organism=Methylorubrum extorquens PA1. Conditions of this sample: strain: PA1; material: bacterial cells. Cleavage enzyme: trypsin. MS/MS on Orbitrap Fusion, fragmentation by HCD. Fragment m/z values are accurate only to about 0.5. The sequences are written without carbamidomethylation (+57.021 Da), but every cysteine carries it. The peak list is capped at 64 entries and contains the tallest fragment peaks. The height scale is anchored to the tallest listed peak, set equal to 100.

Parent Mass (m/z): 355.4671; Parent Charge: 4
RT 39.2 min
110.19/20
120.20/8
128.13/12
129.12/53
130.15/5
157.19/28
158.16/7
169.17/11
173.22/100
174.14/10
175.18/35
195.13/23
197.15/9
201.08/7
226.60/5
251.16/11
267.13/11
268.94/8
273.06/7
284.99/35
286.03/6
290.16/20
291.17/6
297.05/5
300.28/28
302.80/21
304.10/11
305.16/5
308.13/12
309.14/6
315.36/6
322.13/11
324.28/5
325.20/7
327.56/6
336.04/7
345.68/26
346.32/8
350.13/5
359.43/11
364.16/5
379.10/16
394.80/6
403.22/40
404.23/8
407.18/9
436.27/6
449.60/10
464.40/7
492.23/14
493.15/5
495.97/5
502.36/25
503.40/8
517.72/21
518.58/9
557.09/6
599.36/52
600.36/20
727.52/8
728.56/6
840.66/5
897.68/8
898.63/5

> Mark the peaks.
175.18 is y1, 290.16 is y2, 403.22 is y3, 502.36 is y4, 599.36 is y5, 727.52 is y6, 364.16 is y6++, 840.66 is y7, 897.68 is y8, 449.60 is y8++, 517.72 is y9++, 345.68 is y9+++, 407.18 is y11+++, 201.08 is b2, 157.19 is y1-H2O, 173.22 is a2, 300.28 is y5++ or y8+++, 110.19 is imm H, 404.23 is y3 isotope, 503.40 is y4 isotope, 600.36 is y5 isotope, 898.63 is y8 isotope

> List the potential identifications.
SIALHGIKPVIDR
ID confidence: 99%

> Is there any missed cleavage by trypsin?
No missed sites.

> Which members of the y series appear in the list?
y1, y2, y3, y4, y5, y6, y7, y8, y9 and y11.

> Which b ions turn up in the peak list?
b2.

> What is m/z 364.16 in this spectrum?
At m/z 364.16 the ion is y6++, which denotes the last 6 residues (KPVIDR), charge 2+.